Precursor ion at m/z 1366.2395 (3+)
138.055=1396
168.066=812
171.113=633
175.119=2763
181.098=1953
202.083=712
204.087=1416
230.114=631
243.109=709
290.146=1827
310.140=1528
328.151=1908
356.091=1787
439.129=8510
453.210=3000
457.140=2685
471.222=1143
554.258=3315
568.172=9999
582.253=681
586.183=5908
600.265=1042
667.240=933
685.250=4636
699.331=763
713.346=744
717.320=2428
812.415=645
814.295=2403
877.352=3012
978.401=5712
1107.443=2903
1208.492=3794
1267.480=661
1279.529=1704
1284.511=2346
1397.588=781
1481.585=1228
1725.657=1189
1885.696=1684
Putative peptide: C(+39.99)DPTEVELDNQIVTATQSNIC(+57.02)DEDSATETC(+57.02)YTYDR (confidence 70%); alternatively other (confidence 30%)
Neutral mass: 4095.697 Da
Ion assignments:
| m/z | ion |
|---|---|
| 175.119 | y1 |
| 290.146 | y2 |
| 453.210 | y3 |
| 554.258 | y4 |
| 717.320 | y5 |
| 877.352 | y6 |
| 978.401 | y7 |
| 1107.443 | y8 |
| 1208.492 | y9 |
| 1279.529 | y10 |
| 1481.585 | y12 |
| 1725.657 | y14 |
| 1885.696 | y15 |
| 356.091 | b3 |
| 457.140 | b4 |
| 586.183 | b5 |
| 685.250 | b6 |
| 814.295 | b7 |
| 1284.511 | b11 |
| 1397.588 | b12 |
| 439.129 | b4-H2O |
| 568.172 | b5-H2O |
| 667.240 | b6-H2O |
| 1267.480 | b11-NH3 |
| 202.083 | internal SN |
| 230.114 | internal TQ |
| 243.109 | internal NQ |
| 310.140 | internal PTE-H2O |
| 328.151 | internal PTE |
| 471.222 | internal LDNQ |

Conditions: The sample is from Homo sapiens. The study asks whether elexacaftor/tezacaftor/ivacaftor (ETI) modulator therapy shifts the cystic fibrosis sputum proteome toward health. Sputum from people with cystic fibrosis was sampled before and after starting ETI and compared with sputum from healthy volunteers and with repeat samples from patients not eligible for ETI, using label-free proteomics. Sample details: material: sputum. Enzyme: trypsin. The spectra were recorded on Q Exactive HF.